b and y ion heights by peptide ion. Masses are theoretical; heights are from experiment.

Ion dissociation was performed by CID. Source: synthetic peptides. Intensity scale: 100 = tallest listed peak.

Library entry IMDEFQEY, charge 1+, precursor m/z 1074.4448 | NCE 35
360.159 3 b(3)+
439.182 7 y(3)+
489.201 6 b(4)+
586.251 8 y(4)+
636.270 11 b(5)+
715.293 2 y(5)+
764.328 32 b(6)+
830.320 6 y(6)+
893.371 100 b(7)+
961.361 1 y(7)+

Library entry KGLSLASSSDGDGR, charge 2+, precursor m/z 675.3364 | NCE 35
232.140 77 y(2)+
299.208 7 b(3)+
329.200 2 b(7)++
372.716 1 b(8)++
386.240 9 b(4)+
404.189 53 y(4)+
426.178 1 y(9)++
473.746 2 b(10)++
482.720 7 y(10)++
499.324 23 b(5)+
502.256 1 b(11)++
519.216 15 y(5)+
526.236 1 y(11)++
559.770 2 b(12)++
570.361 28 b(6)+
582.778 2 y(12)++
588.281 4 b(13)++
606.248 18 y(6)+
611.289 6 y(13)++
657.393 41 b(7)+
693.280 26 y(7)+
744.425 11 b(8)+
780.312 76 y(8)+
831.457 3 b(9)+
851.349 94 y(9)+
946.484 67 b(10)+
964.433 28 y(10)+
1003.505 2 b(11)+
1051.465 35 y(11)+
1118.532 100 b(12)+
1164.549 9 y(12)+
1175.554 3 b(13)+
1221.571 44 y(13)+

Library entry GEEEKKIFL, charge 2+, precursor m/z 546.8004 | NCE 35
187.071 17 b(2)+
260.678 3 y(4)++
279.170 32 y(2)+
287.129 3 b(5)++
316.114 9 b(3)+
389.247 3 y(6)++
392.254 4 y(3)+
407.719 6 b(7)++
445.157 73 b(4)+
453.768 26 y(7)++
481.253 100 b(8)++
518.290 16 y(8)++
520.349 16 y(4)+
573.251 3 b(5)+
648.444 22 y(5)+
701.346 14 b(6)+
777.487 17 y(6)+
814.430 42 b(7)+
906.529 10 y(7)+
961.499 7 b(8)+

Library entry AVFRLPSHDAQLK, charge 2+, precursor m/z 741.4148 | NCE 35
260.197 4 y(2)+
388.255 2 y(3)+
454.759 2 b(8)++
459.293 30 y(4)+
474.282 11 b(4)+
512.272 16 b(9)++
547.791 22 b(10)++
574.320 8 y(5)+
582.828 2 y(10)++
587.366 14 b(5)+
611.820 100 b(11)++
656.362 7 y(11)++
668.362 42 b(12)++
684.419 3 b(6)+
705.896 2 y(12)++
711.378 6 y(6)+
771.451 6 b(7)+
798.410 2 y(7)+
895.463 15 y(8)+
908.510 12 b(8)+
1008.547 6 y(9)+
1023.537 52 b(9)+
1094.574 11 b(10)+
1222.633 10 b(11)+
1335.717 3 b(12)+

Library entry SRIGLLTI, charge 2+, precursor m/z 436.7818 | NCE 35
132.102 17 y(1)+
233.150 71 y(2)+
244.140 24 b(2)+
320.711 1 b(6)++
346.234 71 y(3)+
357.224 23 b(3)+
371.235 79 b(7)++
393.266 13 y(7)++
414.246 77 b(4)+
459.318 4 y(4)+
516.339 6 y(5)+
527.330 56 b(5)+
629.423 28 y(6)+
640.414 98 b(6)+
741.462 100 b(7)+